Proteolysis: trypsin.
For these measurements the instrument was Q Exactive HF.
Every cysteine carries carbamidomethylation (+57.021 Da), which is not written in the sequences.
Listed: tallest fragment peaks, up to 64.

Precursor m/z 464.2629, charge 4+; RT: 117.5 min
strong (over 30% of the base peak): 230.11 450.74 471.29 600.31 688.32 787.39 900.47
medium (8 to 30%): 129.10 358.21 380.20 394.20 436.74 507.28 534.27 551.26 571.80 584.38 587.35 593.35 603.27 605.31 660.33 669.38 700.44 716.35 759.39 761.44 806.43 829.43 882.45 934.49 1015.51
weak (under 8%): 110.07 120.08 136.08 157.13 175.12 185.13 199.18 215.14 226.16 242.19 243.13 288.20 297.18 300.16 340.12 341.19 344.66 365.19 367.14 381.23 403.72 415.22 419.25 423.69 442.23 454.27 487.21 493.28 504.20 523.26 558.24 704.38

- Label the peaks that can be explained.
  230.11 [y(2) +PN] | 358.21 [y(3) +K] | 471.29 [y(4) +L] | 584.38 [y(5) +L] | 185.13 [b(2) +AL] | 551.26 [b(5) +NDH] | 688.32 [b(6) +H] | 344.66 [b(6)^2] | 787.39 [b(7) +V] | 394.20 [b(7)^2] | 900.47 [b(8) +L] | 450.74 [b(8)^2] | 507.28 [b(9)^2 +L] | 571.80 [b(10)^2 +E] | 600.31 [b(11)^2 +G] | 341.19 [y(3)-NH3] | 454.27 [y(4)-NH3] | 882.45 [b(8)-H2O] | 442.23 [b(8)-NH3^2] | 157.13 [a(2)] | 523.26 [a(5)] | 660.33 [a(6)] | 759.39 [a(7)] | 215.14 [int. LE-CO] | 226.16 [int. KP] | 242.19 [int. LK] | 243.13 [int. LE] | 300.16 [int. LEG] | 367.14 [int. NDH] | 504.20 [int. NDHH] | 110.07 [immonium H]

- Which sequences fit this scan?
  ALNDHHVLLEGALLKPN, secure